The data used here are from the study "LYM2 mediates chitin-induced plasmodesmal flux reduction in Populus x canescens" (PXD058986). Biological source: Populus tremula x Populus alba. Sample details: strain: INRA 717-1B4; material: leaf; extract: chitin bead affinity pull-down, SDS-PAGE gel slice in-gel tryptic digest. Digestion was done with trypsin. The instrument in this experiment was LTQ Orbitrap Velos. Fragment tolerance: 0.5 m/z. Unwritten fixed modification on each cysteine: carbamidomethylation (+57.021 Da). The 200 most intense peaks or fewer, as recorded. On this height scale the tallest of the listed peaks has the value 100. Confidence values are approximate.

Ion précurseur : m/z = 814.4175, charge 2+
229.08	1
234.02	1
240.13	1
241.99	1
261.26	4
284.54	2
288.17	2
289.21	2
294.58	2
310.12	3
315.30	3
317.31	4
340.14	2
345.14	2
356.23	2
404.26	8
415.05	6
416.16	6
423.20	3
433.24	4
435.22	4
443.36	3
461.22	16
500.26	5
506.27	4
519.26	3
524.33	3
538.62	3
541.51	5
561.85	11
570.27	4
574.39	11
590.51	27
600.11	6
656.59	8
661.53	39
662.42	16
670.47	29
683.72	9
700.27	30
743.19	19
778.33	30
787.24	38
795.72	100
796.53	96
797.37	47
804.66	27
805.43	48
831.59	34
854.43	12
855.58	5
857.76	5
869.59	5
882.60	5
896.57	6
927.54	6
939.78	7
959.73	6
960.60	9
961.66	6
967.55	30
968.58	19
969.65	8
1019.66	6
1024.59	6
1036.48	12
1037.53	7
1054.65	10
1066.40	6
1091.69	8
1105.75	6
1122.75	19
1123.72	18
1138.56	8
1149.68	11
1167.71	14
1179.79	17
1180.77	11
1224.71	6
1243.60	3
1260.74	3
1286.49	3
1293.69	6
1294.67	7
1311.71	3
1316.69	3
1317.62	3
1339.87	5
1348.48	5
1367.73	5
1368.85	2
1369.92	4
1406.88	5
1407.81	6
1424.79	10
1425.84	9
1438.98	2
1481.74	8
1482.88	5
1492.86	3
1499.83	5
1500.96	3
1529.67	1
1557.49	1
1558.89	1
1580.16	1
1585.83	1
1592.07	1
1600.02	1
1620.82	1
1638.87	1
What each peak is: a2 261.26, b2 289.21, y3 317.31, y4 404.26, y5-H2O 443.36, y5 461.22, b4 506.27, y12 2+ 561.85, y6 574.39, y13 2+ 590.51, y7 661.53, y7 isotope 662.42, y14 2+ 670.47, p-H2O 2+ 805.43, y9 831.59, b8 854.43, b8 isotope 855.58, b9 967.55, b10-H2O 1036.48, b10-H2O isotope 1037.53, b10 1054.65, y12-NH3 1105.75, y12 1122.75, b11-H2O 1149.68, b11 1167.71, y13 1179.79, y13 isotope 1180.77, b12 1224.71, b13-H2O 1293.69, b13 1311.71, y14 1339.87, b14-H2O 1406.88, b14 1424.79, b14 isotope 1425.84, b15 1481.74, b15 isotope 1482.88
Peptide: (fo)-IFCGPGHGISIGSLGK 85%
Modified residues: formylation on the N-terminus
Calculated mass: 1626.8188 Da
Mass error: +1.0 ppm
Intensity explained: 41%
Bonds covered: 12 of 15
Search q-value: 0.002
Precursor neutral mass: 1626.820 Da